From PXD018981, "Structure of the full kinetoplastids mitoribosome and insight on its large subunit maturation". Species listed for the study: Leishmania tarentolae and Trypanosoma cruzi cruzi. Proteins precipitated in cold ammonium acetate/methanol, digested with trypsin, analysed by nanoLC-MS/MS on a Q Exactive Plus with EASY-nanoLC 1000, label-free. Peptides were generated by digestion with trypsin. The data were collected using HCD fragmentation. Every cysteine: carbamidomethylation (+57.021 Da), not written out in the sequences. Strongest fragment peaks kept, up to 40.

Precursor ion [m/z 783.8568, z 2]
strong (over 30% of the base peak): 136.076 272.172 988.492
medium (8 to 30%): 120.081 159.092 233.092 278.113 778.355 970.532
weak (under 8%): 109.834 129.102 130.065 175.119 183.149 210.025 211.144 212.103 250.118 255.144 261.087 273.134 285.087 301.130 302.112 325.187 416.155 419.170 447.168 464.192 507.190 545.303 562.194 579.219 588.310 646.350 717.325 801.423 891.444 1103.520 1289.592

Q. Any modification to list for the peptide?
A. No, none to report.

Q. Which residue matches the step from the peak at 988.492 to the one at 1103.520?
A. A difference of 115.028 is observed; it matches aspartate (D), residue mass 115.027.

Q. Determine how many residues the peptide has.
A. Residue count: 12.

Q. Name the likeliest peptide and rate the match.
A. YNWDPLPMYDPR, 99%

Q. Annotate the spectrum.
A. y2 = 272.17, imm(Y) = 136.08, y8 = 988.49, b2 = 278.11, y6 = 778.36, imm(W) = 159.09, y1 = 175.12, y9 = 1103.52, internal PMYD = 507.19, b2-NH3 = 261.09, a2 = 250.12, internal PL-CO = 183.15, y10 = 1289.59, y2-NH3 = 255.14, internal WD = 302.11, b4 = 579.22, internal NWD = 416.16, internal NW = 301.13, b4-NH3 = 562.19, internal PL = 211.14, b3 = 464.19, b3-NH3 = 447.17, y7 = 891.44, internal PLPMYD = 717.33, internal NW-CO = 273.13

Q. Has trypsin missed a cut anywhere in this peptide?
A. No.

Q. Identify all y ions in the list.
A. y1, y2, y6, y7, y8, y9 and y10.

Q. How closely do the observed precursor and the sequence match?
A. The mass error is +1.1 ppm, as the calculated m/z is 783.8559.

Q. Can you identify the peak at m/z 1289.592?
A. The peak at m/z 1289.592 is the ion y10, which here means the last 10 residues (WDPLPMYDPR), charge 1+.